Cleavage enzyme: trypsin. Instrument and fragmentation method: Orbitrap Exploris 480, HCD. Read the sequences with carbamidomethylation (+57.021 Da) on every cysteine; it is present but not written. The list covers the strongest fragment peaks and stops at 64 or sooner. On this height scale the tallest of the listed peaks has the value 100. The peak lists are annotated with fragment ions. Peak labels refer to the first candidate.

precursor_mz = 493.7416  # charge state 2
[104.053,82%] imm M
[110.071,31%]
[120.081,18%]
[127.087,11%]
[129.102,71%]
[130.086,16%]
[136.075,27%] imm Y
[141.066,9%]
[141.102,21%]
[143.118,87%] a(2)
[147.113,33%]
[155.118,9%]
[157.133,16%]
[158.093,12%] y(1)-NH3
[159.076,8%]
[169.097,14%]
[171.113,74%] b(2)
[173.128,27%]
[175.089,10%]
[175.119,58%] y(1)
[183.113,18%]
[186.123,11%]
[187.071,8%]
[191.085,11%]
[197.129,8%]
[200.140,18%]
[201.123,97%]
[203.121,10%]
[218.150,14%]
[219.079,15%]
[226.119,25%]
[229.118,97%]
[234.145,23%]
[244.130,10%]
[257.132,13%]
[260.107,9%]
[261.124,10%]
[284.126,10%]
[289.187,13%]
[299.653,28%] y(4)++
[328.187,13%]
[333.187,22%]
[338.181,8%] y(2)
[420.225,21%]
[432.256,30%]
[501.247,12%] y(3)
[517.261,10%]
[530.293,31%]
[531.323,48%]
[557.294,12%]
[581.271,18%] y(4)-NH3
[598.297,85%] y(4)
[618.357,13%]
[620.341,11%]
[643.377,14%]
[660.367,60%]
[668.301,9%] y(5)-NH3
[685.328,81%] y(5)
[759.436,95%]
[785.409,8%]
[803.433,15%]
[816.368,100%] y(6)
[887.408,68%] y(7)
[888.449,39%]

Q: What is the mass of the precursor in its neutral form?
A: M = (m/z − 1.00728) × 2 = 985.469 Da.

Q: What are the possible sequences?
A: VAMSPYYR, 0.99
Likely interfering peptide: VEVEVVGTR/2 at m/z 494.28, with b(2) (229.12); b(3) (328.19); y(3) (333.19); y(4) (432.26); y(5) (531.32); y(6) (660.37); y(7) (759.44)